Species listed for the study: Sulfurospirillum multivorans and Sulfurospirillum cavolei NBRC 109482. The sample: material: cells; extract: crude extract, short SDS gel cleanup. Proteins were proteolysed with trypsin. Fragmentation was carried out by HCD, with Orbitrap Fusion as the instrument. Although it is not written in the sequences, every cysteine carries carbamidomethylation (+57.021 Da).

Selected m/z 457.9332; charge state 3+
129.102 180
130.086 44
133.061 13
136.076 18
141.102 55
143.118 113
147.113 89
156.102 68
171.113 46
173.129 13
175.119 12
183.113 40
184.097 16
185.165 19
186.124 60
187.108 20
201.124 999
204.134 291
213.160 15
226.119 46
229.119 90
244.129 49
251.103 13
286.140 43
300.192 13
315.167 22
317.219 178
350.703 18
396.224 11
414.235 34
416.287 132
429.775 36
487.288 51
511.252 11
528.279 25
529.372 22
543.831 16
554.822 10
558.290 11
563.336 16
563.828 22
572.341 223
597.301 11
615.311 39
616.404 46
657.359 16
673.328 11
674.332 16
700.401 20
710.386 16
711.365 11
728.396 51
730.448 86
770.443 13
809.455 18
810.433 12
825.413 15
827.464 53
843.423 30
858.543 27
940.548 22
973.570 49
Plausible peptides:
1. DIGLDKNSIVLGK (prob. 99%)
Modified residues: none
Formula: C60H106N16O20
Calculated mass: 1370.7769 Da
Mass error: +0.6 ppm
Share of listed intensity explained: 82%
Backbone bonds with an ion: 11 of 12
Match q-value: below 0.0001
Peak labels:
  201.124 a2
  204.134 y2
  572.341 y11²⁺
  129.102 y1-H2O
  317.219 y3
  416.287 y4
  143.118 int. IG-CO
  229.119 b2
  147.113 y1
  730.448 y7
  186.124 y2-H2O
  487.288 y9²⁺
  973.570 y9
  244.129 int. DK
  616.404 y6
  171.113 int. IG
  130.086 y1-NH3
  286.140 b3
  429.775 y8²⁺
  414.235 int. GLDK
  843.423 b8
  858.543 y8
  529.372 y5
  563.828 y11-NH3²⁺
  315.167 int. NSI
  187.108 y2-NH3
  185.165 int. IV-CO
  563.336 y11-H2O²⁺
  543.831 y10²⁺
  213.160 int. IV
  825.413 b8-H2O
  300.192 y3-NH3